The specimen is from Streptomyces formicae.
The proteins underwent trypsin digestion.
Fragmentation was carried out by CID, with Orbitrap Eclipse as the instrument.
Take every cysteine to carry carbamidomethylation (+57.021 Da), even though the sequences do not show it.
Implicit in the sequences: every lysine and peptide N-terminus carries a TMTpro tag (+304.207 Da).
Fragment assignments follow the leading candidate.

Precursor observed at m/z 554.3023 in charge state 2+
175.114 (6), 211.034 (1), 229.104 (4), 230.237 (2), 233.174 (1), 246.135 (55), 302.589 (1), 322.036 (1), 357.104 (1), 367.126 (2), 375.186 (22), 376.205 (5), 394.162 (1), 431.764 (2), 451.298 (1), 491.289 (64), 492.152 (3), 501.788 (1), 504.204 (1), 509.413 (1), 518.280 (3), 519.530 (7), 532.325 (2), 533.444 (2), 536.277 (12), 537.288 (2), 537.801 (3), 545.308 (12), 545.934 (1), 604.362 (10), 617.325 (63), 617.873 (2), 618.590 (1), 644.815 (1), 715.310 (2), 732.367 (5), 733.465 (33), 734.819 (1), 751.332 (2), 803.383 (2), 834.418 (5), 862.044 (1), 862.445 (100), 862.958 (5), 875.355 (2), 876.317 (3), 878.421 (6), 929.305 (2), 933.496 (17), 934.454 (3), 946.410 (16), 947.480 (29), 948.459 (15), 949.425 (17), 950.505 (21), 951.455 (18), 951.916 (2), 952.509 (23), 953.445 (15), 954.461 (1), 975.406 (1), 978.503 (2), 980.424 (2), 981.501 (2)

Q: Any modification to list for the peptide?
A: No, nothing to report.

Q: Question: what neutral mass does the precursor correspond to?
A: With 1.00728 as the proton mass, (m/z − 1.00728) × 2 = 1106.590 Da.

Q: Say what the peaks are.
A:
* 175.114 = y1+ +R
* 375.186 = y3+ +EA
* 617.325 = y5+ +IE
* 732.367 = y6+ +D
* 491.289 = b2+ +AD
* 604.362 = b3+ +I
* 862.445 = b5+ +EE
* 933.496 = b6+ +A
* 715.310 = y6-NH3+
* 545.308 = p-H2O++

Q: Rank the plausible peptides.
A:
1. ADIEEAR - 0.99

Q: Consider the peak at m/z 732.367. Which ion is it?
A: The ion y6+ gives the peak at m/z 732.367; it corresponds to the last 6 residues (DIEEAR), charge 1+.

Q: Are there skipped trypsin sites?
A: Missed sites: 0.

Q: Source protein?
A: Putative calcium-binding protein (KY5_5614c, A0A291QGA5), residues 2 to 8.